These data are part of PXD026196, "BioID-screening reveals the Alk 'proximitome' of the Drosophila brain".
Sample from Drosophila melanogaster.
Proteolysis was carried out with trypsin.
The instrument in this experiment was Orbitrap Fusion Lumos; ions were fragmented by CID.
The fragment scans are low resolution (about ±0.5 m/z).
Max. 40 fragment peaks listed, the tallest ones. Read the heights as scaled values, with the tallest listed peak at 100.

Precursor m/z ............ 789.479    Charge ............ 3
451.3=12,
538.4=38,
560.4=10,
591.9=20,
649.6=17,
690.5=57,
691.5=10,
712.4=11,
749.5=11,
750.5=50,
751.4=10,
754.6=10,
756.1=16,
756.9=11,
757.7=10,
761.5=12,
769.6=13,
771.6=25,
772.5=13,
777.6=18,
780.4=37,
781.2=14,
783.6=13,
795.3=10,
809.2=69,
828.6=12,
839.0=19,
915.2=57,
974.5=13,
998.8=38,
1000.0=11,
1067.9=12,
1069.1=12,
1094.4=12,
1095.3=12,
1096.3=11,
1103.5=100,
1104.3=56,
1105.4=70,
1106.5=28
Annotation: y1 (451.3) | y2 (538.4) | y4 (750.5) | y7(2+) (712.4) | y10(2+) (839.0) | b4 (690.5) | b10(2+) (809.2) | b12(2+) (915.2) | b3-NH3 (560.4) | b5-H2O (771.6) | a5 (761.5) | p-H2O(3+) (783.6) | b4 iso1 (691.5) | y4 iso1 (751.4) | b5-H2O iso1 (772.5)
Match: (tmtpro)-NGTIVPGLQK(tmtpro)PDSK(tmtpro) [almost certain]
Modified residues: a TMTpro tag on the N-terminus, a TMTpro tag on K10 and a TMTpro tag on K14 | Matched intensity: 41% | Cleavages seen: 5 of 13 | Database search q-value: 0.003 | From protein: Splicing factor SRp54 (Srp54, O61646) | Position in protein: 101-114 | Observed mass: 2365.415 Da | Order not shown by the fragments: N1-I4, V5-G7, L8-K10, P11-D12